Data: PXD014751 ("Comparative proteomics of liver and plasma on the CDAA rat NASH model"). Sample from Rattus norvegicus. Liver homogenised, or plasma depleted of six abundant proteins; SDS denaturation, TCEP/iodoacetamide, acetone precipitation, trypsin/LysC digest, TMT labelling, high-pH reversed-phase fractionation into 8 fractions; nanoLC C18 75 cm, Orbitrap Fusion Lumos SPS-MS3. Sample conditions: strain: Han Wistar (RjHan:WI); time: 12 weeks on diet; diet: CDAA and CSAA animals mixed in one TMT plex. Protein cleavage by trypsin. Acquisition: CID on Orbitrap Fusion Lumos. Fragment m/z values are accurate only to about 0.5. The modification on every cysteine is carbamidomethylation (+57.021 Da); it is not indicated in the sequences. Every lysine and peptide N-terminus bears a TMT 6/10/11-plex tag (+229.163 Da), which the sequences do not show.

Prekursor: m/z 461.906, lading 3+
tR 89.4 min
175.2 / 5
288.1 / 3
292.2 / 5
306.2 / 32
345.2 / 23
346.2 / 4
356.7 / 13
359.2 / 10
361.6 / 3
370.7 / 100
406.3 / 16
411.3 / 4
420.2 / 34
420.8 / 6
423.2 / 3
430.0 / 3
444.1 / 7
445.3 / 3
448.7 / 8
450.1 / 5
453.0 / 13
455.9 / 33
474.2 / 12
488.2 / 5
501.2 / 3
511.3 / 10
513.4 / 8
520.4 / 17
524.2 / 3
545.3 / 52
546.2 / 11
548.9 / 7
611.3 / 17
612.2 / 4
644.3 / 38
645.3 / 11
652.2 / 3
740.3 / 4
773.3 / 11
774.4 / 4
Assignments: 175.2 = y1, 288.1 = y2, 359.2 = y3, 488.2 = y4, 545.3 = y5, 644.3 = y6, 773.3 = y7, 520.4 = y9 2+, 345.2 = b1, 474.2 = b2, 611.3 = b3, 306.2 = b3 2+, 740.3 = b4, 370.7 = b4 2+, 420.2 = b5 2+, 448.7 = b6 2+, 513.4 = b7 2+, 548.9 = b8 2+, 511.3 = y9-H2O 2+, 546.2 = y5 isotope, 612.2 = b3 isotope, 645.3 = y6 isotope, 774.4 = y7 isotope
Peptide candidates:
1) N[Deamidated]EHEVGEAIR	very strong, 99%
PTMs: deamidation on N1
Theoretical neutral mass: 1382.6993 Da
Protein: Aldo-keto reductase family 1 member D1 (Akr1d1, P31210)
Position in protein: 59-68
Taxon: Rattus norvegicus